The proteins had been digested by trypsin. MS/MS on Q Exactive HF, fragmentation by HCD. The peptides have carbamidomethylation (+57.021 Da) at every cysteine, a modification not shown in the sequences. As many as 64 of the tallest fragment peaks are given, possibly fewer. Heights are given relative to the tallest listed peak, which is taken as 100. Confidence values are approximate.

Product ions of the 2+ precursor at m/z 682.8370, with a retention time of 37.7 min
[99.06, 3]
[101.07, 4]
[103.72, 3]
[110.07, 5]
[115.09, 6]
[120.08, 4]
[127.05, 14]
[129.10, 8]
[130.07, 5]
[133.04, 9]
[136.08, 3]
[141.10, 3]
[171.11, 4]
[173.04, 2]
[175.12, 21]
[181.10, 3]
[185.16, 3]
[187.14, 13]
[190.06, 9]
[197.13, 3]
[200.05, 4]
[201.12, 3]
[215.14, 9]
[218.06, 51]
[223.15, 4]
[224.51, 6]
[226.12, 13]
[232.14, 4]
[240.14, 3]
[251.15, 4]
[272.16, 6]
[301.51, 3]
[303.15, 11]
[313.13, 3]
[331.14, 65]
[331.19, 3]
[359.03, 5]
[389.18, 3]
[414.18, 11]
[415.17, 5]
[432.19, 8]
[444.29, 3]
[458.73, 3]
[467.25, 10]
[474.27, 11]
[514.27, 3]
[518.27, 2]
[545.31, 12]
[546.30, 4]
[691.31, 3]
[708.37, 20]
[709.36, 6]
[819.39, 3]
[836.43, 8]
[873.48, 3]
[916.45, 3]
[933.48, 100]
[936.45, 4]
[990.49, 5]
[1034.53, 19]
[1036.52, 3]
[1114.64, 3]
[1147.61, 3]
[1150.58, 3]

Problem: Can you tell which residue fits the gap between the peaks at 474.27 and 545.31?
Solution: Gap: 71.04 | Match: alanine (A) | Residue mass: 71.04

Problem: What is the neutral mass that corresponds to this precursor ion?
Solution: From (m/z − 1.00728) × 2 we get 1363.659 Da.

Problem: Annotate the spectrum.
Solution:
* 933.48 = y8
* 331.14 = b3
* 218.06 = b2
* 175.12 = y1
* 708.37 = y6
* 1034.53 = y9
* 187.14 = LT-CO internal
* 226.12 = PQ internal
* 545.31 = y5
* 414.18 = b4-H2O
* 303.15 = a3
* 474.27 = y4
* 467.25 = y8++
* 215.14 = LT internal
* 190.06 = a2
* 133.04 = a1
* 432.19 = b4
* 836.43 = y7
* 272.16 = GLT internal
* 200.05 = b2-H2O
* 171.11 = GL internal
* 101.07 = immonium Q
* 916.45 = y8-NH3
* 136.08 = immonium Y
* 819.39 = y7-NH3
* 389.18 = PQY internal
* 313.13 = b3-H2O
* 1147.61 = y10
* 197.13 = LT-H2O internal
* 458.73 = y8-NH3++

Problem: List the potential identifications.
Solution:
* CGLTPQYAGLER | very strong

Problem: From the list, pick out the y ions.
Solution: y1, y4, y5, y6, y7, y8, y9 and y10.